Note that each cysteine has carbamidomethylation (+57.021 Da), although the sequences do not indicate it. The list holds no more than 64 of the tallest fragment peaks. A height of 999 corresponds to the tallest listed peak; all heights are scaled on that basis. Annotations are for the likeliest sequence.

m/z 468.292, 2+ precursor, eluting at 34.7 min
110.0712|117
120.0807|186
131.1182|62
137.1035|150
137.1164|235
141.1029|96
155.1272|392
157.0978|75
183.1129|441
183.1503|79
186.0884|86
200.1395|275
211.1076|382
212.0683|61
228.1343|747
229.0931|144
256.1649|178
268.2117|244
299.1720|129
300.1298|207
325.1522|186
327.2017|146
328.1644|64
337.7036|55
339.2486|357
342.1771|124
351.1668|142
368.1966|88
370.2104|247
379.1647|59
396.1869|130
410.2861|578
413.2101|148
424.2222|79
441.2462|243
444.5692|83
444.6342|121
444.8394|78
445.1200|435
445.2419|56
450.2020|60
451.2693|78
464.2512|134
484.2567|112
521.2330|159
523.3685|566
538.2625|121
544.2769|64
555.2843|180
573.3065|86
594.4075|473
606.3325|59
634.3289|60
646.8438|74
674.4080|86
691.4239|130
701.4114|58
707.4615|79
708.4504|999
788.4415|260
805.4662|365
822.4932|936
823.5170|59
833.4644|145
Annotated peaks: 708.4504 y7+; 822.4932 y8+; 228.1343 b2+; 410.2861 y4+; 523.3685 y5+; 594.4075 y6+; 155.1272 y1+; 211.1076 b2-NH3+; 805.4662 y8-NH3+; 339.2486 y3+; 200.1395 a2+; 370.2104 int(NALA); 268.2117 y2+; 137.1164 y1-H2O+; 300.1298 int(NNA); 325.1522 b3-NH3+; 256.1649 int(ALA); 413.2101 b4+; 327.2017 int(ALAA); 229.0931 int(NN); 396.1869 b4-NH3+; 691.4239 y7-NH3+; 299.1720 int(NAL); 342.1771 b3+; 186.0884 int(NA)
Call: LNNALAAIK(+8.01)
ID confidence: 99%
Runners-up: none
Modified residues: a heavy SILAC label on K9 | Intensity explained: 64% | Cleavages seen: 8 of 8 | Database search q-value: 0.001 | Protein: ABC transporter arginine-binding protein 1 (artJ, P30860) | Location: 220-228 | Species: Escherichia coli | Observed mass: 934.569 Da | Order taken from the database: none

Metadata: The sample originates from Escherichia coli. The proteins had been digested by trypsin. Precursors were fragmented using HCD; instrument: LTQ Orbitrap Elite.